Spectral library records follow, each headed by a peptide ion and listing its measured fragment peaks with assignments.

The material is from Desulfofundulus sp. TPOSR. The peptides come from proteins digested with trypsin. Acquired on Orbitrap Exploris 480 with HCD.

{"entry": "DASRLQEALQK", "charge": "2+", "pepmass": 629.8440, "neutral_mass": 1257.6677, "MZ": [101.071,102.056,109.394,110.072,129.103,130.087,147.113,169.134,175.120,185.166,187.072,213.160,239.151,240.134,242.151,257.162,258.145,260.199,275.173,388.255,400.699,422.223,427.210,430.206,436.219,440.326,459.294,501.312,536.813,543.284,556.791,563.815,572.328,588.339,612.342,613.328,620.836,621.331,651.818,671.350,685.364,713.356,716.373,724.868,763.882,772.396,774.400,800.392,814.405,829.477,838.451,838.948,843.428,854.405,871.431,901.483,956.520,984.514,1001.543,1084.573,1112.574,1114.554,1130.590,1131.571], "intensity": [25,4,4,4,63,23,39,3,11,14,5,4,4,10,5,21,39,5,24,9,15,4,3,7,18,5,12,6,5,4,4,4,30,5,18,6,6,47,6,12,4,5,6,39,6,5,9,36,9,6,7,9,5,4,71,4,34,100,4,9,48,4,9,5], "ion": ["imm Q","imm E","","","y1-H2O","y1-NH3","y1","","","","b2","","","","internal-LQ","y2-H2O","y2-NH3","","y2","y3","b7++","","b8-H2O++","b4","b8++","","y4","","y9++","","b10++","y10-NH3++","y10++","y5","","","precursor-H2O++","precursor-NH3++","","b6","","","","","","a7","","b7","","y7","","","","b8-NH3","b8","","a9","b9","","a10","b10","","",""]}
Match probability: 99%